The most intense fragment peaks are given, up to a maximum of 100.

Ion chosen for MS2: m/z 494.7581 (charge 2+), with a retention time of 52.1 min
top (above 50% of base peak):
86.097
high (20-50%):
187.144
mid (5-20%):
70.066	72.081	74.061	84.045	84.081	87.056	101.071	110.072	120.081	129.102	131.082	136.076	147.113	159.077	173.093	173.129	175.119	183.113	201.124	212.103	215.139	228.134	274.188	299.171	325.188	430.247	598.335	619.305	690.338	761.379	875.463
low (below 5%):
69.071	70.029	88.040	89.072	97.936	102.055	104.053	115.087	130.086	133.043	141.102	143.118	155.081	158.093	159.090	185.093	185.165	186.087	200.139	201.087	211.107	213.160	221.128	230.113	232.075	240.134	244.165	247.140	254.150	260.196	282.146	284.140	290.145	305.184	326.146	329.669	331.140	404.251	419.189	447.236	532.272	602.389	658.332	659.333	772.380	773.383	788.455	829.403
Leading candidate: INAASIEDR (0.99)
Chemical formula: C40H69N13O16
Calculated mass: 987.4985 Da
Error: +3.2 ppm
Intensity explained: 41%
Bonds covered: 7 of 8
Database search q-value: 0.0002
Protein's organism: Nematostella vectensis
Neutral mass: 987.502 Da
Stretches of unproven order: I1-N2
Peak labels: 175.119 y1, 290.145 y2, 419.189 y3, 532.272 y4, 619.305 y5, 690.338 y6, 761.379 y7, 228.134 b2, 299.171 b3, 158.093 y1-NH3, 211.107 b2-NH3, 282.146 b3-NH3, 200.139 a2, 212.103 internal-AAS-H2O, 230.113 internal-AAS, 84.045 immonium E-H2O, 86.097 immonium L/I, 87.056 immonium N, 88.040 immonium D, 102.055 immonium E

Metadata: The analysed material came from Nematostella vectensis. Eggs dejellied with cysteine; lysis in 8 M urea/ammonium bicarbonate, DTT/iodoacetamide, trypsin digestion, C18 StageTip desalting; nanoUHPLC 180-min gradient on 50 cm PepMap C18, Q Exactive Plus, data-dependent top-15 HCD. Digestion protease: trypsin. Tandem mass spectra were obtained by HCD.